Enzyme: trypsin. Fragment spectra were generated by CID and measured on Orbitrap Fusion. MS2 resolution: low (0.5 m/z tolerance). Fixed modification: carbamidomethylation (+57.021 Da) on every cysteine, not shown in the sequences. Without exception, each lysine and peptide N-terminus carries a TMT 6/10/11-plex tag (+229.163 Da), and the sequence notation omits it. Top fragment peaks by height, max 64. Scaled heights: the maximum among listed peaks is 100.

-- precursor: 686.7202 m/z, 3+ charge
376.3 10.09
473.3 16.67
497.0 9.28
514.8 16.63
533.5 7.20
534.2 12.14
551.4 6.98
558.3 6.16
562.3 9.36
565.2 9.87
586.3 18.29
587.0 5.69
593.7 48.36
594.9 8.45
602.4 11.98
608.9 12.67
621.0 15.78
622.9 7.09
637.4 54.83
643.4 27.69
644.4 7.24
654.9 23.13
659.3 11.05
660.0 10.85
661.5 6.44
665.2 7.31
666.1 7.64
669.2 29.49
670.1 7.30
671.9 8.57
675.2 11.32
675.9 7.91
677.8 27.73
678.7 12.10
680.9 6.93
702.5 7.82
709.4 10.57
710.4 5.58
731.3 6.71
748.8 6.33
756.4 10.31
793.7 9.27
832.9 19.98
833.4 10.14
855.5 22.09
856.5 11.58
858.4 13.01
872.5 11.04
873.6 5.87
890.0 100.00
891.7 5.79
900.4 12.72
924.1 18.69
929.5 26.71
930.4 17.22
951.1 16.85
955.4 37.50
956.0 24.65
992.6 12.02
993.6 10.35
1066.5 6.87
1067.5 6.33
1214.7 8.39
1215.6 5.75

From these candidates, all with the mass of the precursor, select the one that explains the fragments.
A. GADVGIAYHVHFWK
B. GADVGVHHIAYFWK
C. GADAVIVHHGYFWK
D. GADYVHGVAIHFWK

The answer is C. How many b and y ions does each candidate match? 9 for A, 11 for B, 19 for C and 12 for D.

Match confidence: high, 99%
Marked peaks:
  376.3 y1
  473.3 b3
  497.0 b8^2+
  562.3 y2
  565.2 b9^2+
  593.7 b10^2+
  602.4 y7^2+
  643.4 b5
  644.4 b5 iso1
  675.2 b11^2+
  680.9 parent-H2O^3+
  709.4 y3
  710.4 y3 iso1
  756.4 b6
  793.7 y11^2+
  855.5 b7
  856.5 b7 iso1
  872.5 y4
  873.6 y4 iso1
  929.5 y5
  930.4 y5 iso1
  992.6 b8
  1066.5 y6